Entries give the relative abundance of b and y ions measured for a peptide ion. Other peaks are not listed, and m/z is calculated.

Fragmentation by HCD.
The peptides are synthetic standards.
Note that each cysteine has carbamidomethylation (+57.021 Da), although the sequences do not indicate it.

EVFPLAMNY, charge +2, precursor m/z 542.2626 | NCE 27
182.081|100.00% y1
229.118|31.88% b2
296.124|42.04% y2
376.187|15.93% b3
427.165|10.27% y3
473.239|10.46% b4
657.361|50.15% b6
708.339|45.65% y6
788.401|23.85% b7
855.407|33.47% y7
902.444|11.65% b8

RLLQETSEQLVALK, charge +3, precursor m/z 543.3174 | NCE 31
147.113|38.33% y1
256.171|26.29% b4^2
260.197|24.16% y2
270.192|11.22% b2
320.692|5.94% b5^2
331.234|39.50% y3
371.216|10.44% b6^2
383.277|40.28% b3
430.302|30.10% y4
511.335|52.34% b4
543.283|100.00% b9^2
543.386|17.65% y5
599.825|9.18% b10^2
623.338|8.19% y11^2
640.378|60.16% b5
649.359|7.67% b11^2
671.445|38.92% y6
741.420|26.03% b13^2
741.425|26.03% b6
800.488|30.76% y7
828.457|14.87% b7
887.520|45.14% y8
957.500|10.97% b8
988.567|12.33% y9
1085.559|12.20% b9

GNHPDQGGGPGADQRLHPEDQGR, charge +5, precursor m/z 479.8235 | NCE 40
175.119|31.64% y1
232.140|9.62% y2
309.131|30.20% b3
351.164|85.40% y6^2
360.199|91.36% y3
412.546|21.18% y10^3
475.226|54.88% y4
476.236|11.45% y8^2
493.575|25.22% y13^3
521.210|24.11% b5
525.926|31.40% y14^3
544.933|11.51% y15^3
554.286|10.06% y9^2
604.269|54.35% y5
618.316|68.65% y10^2
675.829|12.34% y11^2
701.321|100.00% y6
711.348|22.94% y12^2
739.858|70.75% y13^2
788.385|7.71% y14^2
838.380|9.44% y7

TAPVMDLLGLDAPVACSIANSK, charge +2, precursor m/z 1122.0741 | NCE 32
147.113|3.78% y1
234.145|7.28% y2
270.145|14.27% b3
348.188|13.87% y3
369.213|6.77% b4
419.225|32.81% y4
500.254|6.66% b5
532.309|11.38% y5
615.281|6.26% b6
619.341|23.28% y6
728.365|16.85% b7
779.372|21.11% y7
841.449|8.23% b8
850.409|32.35% y8
898.470|6.70% b9
949.477|8.44% y9
1046.530|77.39% y10
1117.567|48.85% y11
1232.594|52.20% y12
1345.678|17.42% y13
1402.699|100.00% y14
1515.784|32.03% y15
1628.868|6.93% y16
1743.895|7.35% y17

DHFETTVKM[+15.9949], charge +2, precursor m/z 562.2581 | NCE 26
166.053|46.56% y1
253.093|100.00% b2
294.148|39.75% y2
393.217|7.35% y3
400.162|31.13% b3
479.735|2.14% b8^2
494.264|7.59% y4
504.745|32.10% y8^2
529.204|18.24% b4
595.312|17.20% y5
630.252|8.58% b5
724.355|31.13% y6
731.299|11.65% b6
830.368|22.49% b7
871.423|78.12% y7
958.463|17.92% b8